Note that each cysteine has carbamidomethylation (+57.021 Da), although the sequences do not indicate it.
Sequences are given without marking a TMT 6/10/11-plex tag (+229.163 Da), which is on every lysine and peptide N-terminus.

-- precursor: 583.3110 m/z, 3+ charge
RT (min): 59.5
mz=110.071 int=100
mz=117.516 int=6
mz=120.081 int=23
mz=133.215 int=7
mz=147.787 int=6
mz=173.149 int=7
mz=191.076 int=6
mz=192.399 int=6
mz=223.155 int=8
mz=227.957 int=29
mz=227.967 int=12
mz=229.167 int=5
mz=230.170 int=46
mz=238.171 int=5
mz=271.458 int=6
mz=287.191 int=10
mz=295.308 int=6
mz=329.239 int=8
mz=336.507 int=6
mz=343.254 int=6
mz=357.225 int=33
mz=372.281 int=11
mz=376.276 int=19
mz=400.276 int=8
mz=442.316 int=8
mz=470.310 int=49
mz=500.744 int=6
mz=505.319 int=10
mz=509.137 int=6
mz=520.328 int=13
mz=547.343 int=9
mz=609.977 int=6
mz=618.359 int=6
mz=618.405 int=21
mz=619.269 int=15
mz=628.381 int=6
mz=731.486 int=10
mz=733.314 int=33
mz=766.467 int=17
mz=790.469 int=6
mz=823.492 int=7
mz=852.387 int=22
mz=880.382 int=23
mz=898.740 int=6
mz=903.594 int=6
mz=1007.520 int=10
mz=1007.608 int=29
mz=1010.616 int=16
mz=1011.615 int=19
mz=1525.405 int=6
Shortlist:
- NCDNFHILEK [0.99]
Mods: only the fixed ones
Molecular formula: C71[13C]8H124N18[15N]2O22S
Monoisotopic mass: 1746.9129 Da
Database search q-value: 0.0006
Precursor neutral mass: 1746.911 Da
Order taken from the database: N1-D3
Assigned peaks: Imm-H (110.071), whole tag (230.170), b4 (733.314), b5 (880.382), Imm-F (120.081), a5 (852.387), y3 (618.405), y1 (376.276), b3 (619.269), y2 (505.319), y4 (731.486)

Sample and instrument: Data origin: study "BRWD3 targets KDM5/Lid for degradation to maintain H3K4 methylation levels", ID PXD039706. Sample organism: Drosophila melanogaster. Experimental condition: material: embryos; time: 18-24 h after egg laying; extract: anti-HA immunoprecipitation; mixed conditions: BRWD3-HA IP and Oregon-R control IP, 3 replicates each. Proteins were proteolysed with trypsin. These are HCD spectra acquired on Orbitrap Fusion.